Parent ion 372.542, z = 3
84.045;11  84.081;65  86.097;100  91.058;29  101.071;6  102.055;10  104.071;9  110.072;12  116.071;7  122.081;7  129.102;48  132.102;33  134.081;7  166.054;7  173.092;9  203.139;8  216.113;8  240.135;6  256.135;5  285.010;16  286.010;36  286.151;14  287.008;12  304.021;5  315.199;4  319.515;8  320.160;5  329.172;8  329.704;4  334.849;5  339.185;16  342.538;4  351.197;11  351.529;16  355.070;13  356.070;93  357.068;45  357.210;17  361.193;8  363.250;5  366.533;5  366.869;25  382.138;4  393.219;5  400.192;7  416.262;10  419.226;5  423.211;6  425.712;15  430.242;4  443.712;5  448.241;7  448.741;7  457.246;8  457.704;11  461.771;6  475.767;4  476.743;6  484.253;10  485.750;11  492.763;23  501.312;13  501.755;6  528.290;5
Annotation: 132.102 -> y1 +L, 203.139 -> y2 +A, 286.151 -> b2 +RE, 400.192 -> b3 +N, 528.290 -> b4 +K, 329.172 -> b5²⁺ +E, 393.219 -> b6²⁺ +K, 457.246 -> b7²⁺ +Q, 492.763 -> b8²⁺ +A, 256.135 -> b4-NH3²⁺, 320.160 -> b5-H2O²⁺, 448.241 -> b7-H2O²⁺, 484.253 -> b8-NH3²⁺, 366.869 -> p-NH3³⁺, 84.045 -> Imm-E-H2O, 84.081 -> Imm-K-NH3, 86.097 -> Imm-L/I, 101.071 -> Imm-Q, 102.055 -> Imm-E, 448.741 -> b7-H2O²⁺ iso1
Peptide: RENKEKQAL - 0.90
Modifications: none
Elemental formula: C46H82N16O16
Explained intensity: 38%
Bond coverage: 7 of 8
Organism: Homo sapiens
Stretches of unproven order: R1-E2

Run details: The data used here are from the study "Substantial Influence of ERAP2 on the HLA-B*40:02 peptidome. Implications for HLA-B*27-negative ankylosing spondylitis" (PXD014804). The sample originates from Homo sapiens. Conditions of this sample: strain: HMy2.C1R transfected with HLA-B*40:02; material: B lymphoblastoid cells; extract: HLA class I-bound peptides (W6/32 immunoaffinity, acid elution). The experiment did not involve protease digestion of the sample. The spectra come from Q Exactive, and fragmentation was by HCD.